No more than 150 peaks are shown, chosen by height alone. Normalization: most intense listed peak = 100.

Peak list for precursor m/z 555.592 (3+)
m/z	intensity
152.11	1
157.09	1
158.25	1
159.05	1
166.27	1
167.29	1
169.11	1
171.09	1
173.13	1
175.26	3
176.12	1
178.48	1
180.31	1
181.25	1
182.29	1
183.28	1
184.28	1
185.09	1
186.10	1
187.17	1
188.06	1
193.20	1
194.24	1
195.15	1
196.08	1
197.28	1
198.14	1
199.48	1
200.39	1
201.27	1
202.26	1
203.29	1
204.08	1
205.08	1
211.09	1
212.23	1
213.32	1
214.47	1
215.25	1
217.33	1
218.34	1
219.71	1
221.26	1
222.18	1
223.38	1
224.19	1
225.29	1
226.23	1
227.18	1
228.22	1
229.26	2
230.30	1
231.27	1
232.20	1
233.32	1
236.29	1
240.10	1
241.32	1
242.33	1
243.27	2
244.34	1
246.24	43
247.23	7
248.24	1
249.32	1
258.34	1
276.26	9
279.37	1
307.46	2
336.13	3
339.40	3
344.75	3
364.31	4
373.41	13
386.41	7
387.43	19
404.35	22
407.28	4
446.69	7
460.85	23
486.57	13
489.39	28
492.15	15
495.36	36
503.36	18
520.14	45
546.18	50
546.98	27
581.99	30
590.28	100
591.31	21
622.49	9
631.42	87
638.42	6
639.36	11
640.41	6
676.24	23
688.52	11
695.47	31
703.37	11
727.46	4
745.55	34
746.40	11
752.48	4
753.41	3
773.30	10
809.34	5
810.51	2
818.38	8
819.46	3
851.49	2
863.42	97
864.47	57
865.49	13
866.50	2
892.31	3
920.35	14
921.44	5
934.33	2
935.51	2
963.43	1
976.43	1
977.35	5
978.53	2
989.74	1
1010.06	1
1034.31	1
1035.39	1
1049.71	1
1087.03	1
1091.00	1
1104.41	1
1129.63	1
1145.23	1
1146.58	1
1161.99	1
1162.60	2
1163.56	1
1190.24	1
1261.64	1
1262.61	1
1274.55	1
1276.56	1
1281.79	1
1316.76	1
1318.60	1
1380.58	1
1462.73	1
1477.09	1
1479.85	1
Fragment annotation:
175.26: y1
276.26: y2
404.35: y3
503.36: y4
631.42: y5
688.52: y6
344.75: y6^2
745.55: y7
373.41: y7^2
446.69: y8^2
495.36: y9^2
676.24: b6
773.30: b7
387.43: b7^2
920.35: b8
460.85: b8^2
977.35: b9
489.39: b9^2
581.99: b11^2
695.47: b13^2
386.41: y3-H2O
727.46: y7-H2O
364.31: y7-H2O^2
622.49: b12-H2O^2
746.40: y7 13C
921.44: b8 13C
978.53: b9 13C
Proposed sequence: RDSDSDPFGGQVQTR
Chance of being right: 99%
Calculated mass: 1663.7550 Da
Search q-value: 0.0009
Protein: DNA-directed RNA polymerase subunit beta' (rpoC2, B1XHW1)
Residues: 838-852
Observed mass: 1663.754 Da

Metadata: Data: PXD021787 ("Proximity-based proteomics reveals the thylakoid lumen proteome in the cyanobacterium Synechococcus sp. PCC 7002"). Organisms in this study: Synechococcus sp. and Picosynechococcus sp. PCC 7002. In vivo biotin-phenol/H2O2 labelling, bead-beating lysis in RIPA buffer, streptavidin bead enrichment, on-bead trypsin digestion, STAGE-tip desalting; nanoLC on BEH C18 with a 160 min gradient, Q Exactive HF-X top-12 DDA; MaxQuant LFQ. Recorded for this sample: strain: PCC 7002; material: cells; medium: A+ medium, 37 °C, continuous light; treatment: biotin-phenol 2.5 mM 30 min then H2O2 10 mM 1 min (APEX2 labelling); extract: streptavidin enrichment of biotinylated proteins, on-bead trypsin digest. The protein sample was treated with trypsin for digestion. Instrument of acquisition: Q Exactive HF-X. Expect fragment mass errors of up to 0.5 m/z.